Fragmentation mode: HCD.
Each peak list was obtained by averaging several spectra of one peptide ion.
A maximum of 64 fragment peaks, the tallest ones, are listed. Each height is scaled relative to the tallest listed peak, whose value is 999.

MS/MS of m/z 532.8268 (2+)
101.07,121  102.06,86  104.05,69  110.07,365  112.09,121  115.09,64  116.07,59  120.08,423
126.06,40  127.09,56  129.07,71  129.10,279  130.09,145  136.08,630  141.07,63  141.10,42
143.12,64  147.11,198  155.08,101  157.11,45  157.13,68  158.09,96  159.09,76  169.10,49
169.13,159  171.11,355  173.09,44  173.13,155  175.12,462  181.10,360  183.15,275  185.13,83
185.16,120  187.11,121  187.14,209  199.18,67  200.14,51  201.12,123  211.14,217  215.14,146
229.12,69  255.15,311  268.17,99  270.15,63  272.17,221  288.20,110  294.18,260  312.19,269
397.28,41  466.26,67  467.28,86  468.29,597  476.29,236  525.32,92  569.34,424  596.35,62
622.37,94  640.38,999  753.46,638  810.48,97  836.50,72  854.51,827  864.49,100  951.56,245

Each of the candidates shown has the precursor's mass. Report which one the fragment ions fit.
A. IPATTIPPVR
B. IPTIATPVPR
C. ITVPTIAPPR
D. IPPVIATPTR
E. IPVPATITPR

B

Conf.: 0.99
Annotation: y6 640.38, y8 854.51, y7 753.46, y4 468.29, y1 175.12, y5 569.34, y2-NH3 255.15, a2 183.15, b3 312.19, b3-H2O 294.18, y9 951.56, y9²⁺ 476.29, y2 272.17, b2 211.14, internal TI-CO 187.14, internal TI 215.14, R-NH3 immonium 112.09, internal AT-H2O 155.08, y1-NH3 158.09, y6-H2O 622.37, y9-H2O²⁺ 467.28, internal IA 185.13, y8-H2O 836.50, internal IA-CO 157.13, internal ATP 270.15, y1-H2O 157.11, internal AT 173.09